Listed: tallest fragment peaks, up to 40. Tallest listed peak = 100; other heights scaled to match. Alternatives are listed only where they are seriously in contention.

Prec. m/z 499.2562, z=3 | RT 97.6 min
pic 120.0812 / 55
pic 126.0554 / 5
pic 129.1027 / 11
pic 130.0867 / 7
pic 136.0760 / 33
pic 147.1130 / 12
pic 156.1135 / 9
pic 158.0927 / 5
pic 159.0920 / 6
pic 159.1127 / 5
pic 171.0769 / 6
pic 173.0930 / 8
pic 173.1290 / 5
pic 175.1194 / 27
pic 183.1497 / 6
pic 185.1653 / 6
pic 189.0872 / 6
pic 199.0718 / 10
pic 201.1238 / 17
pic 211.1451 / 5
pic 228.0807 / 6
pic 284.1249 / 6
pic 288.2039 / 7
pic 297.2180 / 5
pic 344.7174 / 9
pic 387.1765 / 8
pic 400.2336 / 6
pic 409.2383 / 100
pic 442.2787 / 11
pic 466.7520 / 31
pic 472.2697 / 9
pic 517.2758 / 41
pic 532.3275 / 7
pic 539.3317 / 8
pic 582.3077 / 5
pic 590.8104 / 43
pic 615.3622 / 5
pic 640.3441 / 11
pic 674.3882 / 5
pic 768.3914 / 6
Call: ESVFTN(deam)ERFPLR - very strong
Calculated monoisotopic mass: 1494.7467 Da | Precursor mass error: +0.1 ppm | Explained intensity: 64% | Backbone bonds with an ion: 9 of 11 | Taxon: Homo sapiens | Observed mass: 1494.747 Da | Order not shown by the fragments: E1-S2, F9-P10
Peak identities: 120.0812 F immonium, 158.0927 y1-NH3, 175.1194 y1, 183.1497 internal-PL-CO, 189.0872 a2, 199.0718 b2-H2O, 211.1451 internal-PL, 288.2039 y2, 344.7174 y5(2+), 400.2336 y6-H2O(2+), 409.2383 y6(2+), 466.7520 y7(2+), 517.2758 y8(2+), 532.3275 y4, 590.8104 y9(2+), 640.3441 y10(2+)

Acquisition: The specimen is from Homo sapiens. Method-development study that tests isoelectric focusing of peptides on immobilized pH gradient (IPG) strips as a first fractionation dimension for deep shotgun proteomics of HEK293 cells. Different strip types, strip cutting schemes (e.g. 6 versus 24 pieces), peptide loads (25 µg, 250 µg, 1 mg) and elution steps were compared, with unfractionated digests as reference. Experimental condition: run type: fraction series; strain: HEK293; material: cells; dose: 250 µg peptide; fraction: 02. Enzyme: trypsin. The data were collected using HCD fragmentation.